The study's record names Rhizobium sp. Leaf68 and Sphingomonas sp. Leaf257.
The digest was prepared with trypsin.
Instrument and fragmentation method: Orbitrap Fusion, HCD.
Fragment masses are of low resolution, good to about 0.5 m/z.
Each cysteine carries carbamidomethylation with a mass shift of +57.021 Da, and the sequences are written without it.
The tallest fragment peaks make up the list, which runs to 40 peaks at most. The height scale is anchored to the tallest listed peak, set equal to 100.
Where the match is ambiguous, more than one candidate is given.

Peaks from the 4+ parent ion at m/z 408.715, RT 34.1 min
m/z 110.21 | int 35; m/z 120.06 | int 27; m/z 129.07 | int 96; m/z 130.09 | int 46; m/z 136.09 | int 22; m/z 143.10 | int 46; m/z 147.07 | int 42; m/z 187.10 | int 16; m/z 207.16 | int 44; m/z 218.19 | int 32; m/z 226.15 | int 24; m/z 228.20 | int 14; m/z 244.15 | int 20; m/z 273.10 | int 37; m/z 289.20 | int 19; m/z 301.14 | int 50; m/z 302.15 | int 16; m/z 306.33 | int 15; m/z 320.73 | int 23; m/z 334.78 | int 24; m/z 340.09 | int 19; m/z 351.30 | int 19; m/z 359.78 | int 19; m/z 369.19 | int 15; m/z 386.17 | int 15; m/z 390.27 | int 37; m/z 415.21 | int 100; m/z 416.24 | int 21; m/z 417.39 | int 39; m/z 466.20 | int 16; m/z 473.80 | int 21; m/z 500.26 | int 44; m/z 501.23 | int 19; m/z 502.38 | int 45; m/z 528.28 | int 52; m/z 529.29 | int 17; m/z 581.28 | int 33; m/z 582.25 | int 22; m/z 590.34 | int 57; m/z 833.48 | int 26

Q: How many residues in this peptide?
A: It contains 16 residues.

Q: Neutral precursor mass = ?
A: Neutral mass = 4 × (m/z − 1.00728) = 1630.831 Da.

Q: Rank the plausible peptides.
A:
1. HYGGLTGLDKAETAAK [99%]

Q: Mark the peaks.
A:
y1 +K 147.07
y2 +A 218.19
y3 +A 289.20
y4 +T 390.27
y6 +AE 590.34
y7(2+) +K 359.78
y8 +D 833.48
y8(2+) 417.39
y9(2+) +L 473.80
y10(2+) +G 502.38
y11(3+) +T 369.19
b2 +HY 301.14
b4 +GG 415.21
b5 +L 528.28
y1-H2O 129.07
b3-H2O 340.09
a2 273.10
immonium H 110.21
immonium Y 136.09
b4 isotope 416.24
b5 isotope 529.29

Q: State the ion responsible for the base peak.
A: The annotation at m/z 415.21 is b4, which stands for the first 4 residues (HYGG), charge 1+.